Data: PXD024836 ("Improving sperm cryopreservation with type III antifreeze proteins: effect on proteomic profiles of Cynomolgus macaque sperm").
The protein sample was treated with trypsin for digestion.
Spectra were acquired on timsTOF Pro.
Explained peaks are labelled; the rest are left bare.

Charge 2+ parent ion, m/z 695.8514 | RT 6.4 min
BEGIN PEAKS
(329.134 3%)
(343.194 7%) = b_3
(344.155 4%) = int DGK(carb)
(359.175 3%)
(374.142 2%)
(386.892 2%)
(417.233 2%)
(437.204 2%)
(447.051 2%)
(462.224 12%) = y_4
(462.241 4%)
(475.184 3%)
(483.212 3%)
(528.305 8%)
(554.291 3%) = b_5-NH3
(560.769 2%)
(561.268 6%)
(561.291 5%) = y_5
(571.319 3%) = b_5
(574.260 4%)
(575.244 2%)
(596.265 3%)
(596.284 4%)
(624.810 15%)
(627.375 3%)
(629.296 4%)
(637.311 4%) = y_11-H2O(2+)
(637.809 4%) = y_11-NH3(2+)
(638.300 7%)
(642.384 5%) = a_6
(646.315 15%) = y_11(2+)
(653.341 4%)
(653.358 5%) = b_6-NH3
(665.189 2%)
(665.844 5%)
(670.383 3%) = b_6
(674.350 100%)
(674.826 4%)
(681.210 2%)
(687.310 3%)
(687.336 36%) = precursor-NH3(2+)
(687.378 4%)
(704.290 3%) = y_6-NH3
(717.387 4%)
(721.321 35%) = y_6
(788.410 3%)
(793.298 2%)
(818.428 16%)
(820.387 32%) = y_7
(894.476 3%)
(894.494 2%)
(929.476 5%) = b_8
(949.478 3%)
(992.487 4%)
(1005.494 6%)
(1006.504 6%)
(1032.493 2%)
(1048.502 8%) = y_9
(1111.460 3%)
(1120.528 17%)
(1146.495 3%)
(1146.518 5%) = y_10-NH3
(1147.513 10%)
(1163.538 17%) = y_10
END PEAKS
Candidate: VKDGK(carb)VC(cam)VSAER
Estimated confidence: fairly confident
Chemical formula: C56H99N19O20S; Monoisotopic mass: 1389.7034 Da; Error: -10.9 ppm; Intensity explained: 42%; Backbone bonds with an ion: 7 of 11; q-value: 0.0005; Precursor neutral mass: 1389.688 Da; Order not fixed by the main ion series: G4-K5, S9-R12